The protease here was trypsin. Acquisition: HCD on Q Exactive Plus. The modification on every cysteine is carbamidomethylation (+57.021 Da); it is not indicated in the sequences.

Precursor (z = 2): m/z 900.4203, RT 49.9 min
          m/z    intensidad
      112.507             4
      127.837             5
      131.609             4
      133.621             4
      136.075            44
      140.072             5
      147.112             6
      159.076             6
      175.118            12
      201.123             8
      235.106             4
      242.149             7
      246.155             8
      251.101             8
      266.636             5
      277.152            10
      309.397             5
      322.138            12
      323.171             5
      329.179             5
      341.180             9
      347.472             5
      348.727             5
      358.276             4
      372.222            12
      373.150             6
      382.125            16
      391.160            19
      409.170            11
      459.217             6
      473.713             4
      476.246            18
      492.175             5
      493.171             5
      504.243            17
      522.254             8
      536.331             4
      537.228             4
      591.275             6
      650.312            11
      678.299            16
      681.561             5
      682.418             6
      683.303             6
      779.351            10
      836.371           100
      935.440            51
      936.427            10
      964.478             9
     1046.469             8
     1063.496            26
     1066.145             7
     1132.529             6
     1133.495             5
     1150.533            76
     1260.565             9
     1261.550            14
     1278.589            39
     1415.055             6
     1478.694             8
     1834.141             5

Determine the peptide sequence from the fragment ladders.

A precursor at m/z 900.4203 with charge 2+ means a neutral mass of 1798.826 Da.

y-ion series, C-terminus onward, starting at 19.018 (water plus a proton):
y1 175.118: +156.100 = R
y2 246.155: +71.037 = A
y4 476.246: +230.091 = perhaps E + T, or M + V (order unknown)
y5 591.275: +115.029 = D
y6 678.299: +87.024 = S
y7 779.351: +101.052 = T
y8 836.371: +57.020 = G
y9 935.440: +99.069 = V
y10 1063.496: +128.056 = Q
y11 1150.533: +87.037 = S
y12 1278.589: +128.056 = Q
y14 1478.694: +200.105 = perhaps L/I + S, or T + V (order unknown)
Intact peptide (MH+) less the final y ion: 321.14 = a stretch that the mass alone does not identify

b series, N-terminal end first, starting from the mass of a proton (1.007):
b2 159.076: +158.069 = perhaps A + S, or G + T (order unknown)
b3 322.138: +163.062 = Y
b4 409.170: +87.032 = S
b5 522.254: +113.084 = L/I
b6 650.312: +128.058 = Q
b(n) 964.478: +314.166 = perhaps K + W (order unknown)

Putting the steps together: (158.069 Da)YSLQSQVGTSD(230.091 Da)AR. This is not a full sequence. Any L could be I.

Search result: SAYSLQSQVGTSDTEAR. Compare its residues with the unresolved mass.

SA accounts for the 158.069 gap (calc. 158.069).
TE accounts for the 230.091 gap (calc. 230.090).
Calculated mass 1798.833 Da; observed 1798.826 Da.

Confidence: 99%
Annotated peaks: 136.08 -> imm. Y; 159.08 -> b2; 175.12 -> y1; 201.12 -> int(SL); 235.11 -> int(AY); 242.15 -> int(LQ); 246.16 -> y2; 251.10 -> int(YS); 322.14 -> b3; 329.18 -> int(SLQ); 391.16 -> b4-H2O; 409.17 -> b4; 459.22 -> y4-NH3; 476.25 -> y4; 504.24 -> b5-H2O; 522.25 -> b5; 591.28 -> y5; 650.31 -> b6; 678.30 -> y6; 779.35 -> y7; 836.37 -> y8; 935.44 -> y9; 964.48 -> b9; 1046.47 -> y10-NH3; 1063.50 -> y10; 1132.53 -> y11-H2O; 1133.50 -> y11-NH3; 1150.53 -> y11; 1260.57 -> y12-H2O; 1261.55 -> y12-NH3; 1278.59 -> y12; 1478.69 -> y14